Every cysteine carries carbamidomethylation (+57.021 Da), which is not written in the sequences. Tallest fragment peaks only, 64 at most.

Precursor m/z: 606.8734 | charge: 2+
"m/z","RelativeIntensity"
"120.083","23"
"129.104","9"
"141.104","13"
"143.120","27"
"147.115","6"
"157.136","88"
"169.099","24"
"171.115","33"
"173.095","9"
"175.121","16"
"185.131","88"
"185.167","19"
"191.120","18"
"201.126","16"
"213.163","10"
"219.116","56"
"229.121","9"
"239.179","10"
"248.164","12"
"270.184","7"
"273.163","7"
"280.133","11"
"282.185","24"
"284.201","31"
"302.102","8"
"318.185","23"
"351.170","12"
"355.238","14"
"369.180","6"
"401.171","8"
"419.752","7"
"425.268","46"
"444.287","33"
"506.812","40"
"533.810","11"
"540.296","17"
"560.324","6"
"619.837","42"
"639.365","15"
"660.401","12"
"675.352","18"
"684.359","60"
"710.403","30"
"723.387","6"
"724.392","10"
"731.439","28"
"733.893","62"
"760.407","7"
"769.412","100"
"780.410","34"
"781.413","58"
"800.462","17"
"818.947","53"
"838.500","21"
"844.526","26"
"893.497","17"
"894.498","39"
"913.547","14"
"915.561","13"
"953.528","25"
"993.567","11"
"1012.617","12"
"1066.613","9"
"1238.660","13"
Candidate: LSVLDQIPVTK, highly likely
Modifications: none
Share of listed intensity explained: 12%
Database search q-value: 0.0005
Taxon: Carnobacterium maltaromaticum
Identified fragments:
* 147.115 = y1
* 248.164 = y2
* 444.287 = y4
* 800.462 = y7
* 913.547 = y8
* 1012.617 = y9
* 506.812 = y9^2+
* 201.126 = b2
* 129.104 = y1-18
* 270.184 = y5-18^2+
* 282.185 = b3-18
Likely also present: ALVAVEGDIDKAVDHLR/3 at m/z 607.68, with y1 175.121, b2 185.131, b3 284.201, b4 355.238, y3 425.268, y4 540.296, y5 639.365, y6 710.403, y7 838.500, y8 953.528, y9 1066.613, y11 1238.660

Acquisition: Conditions of this sample: material: bacterial cells; medium: meat simulation medium; time: exponential growth phase. Peptides were produced with trypsin as the protease. Instrument = Q Exactive HF-X; fragmentation = HCD.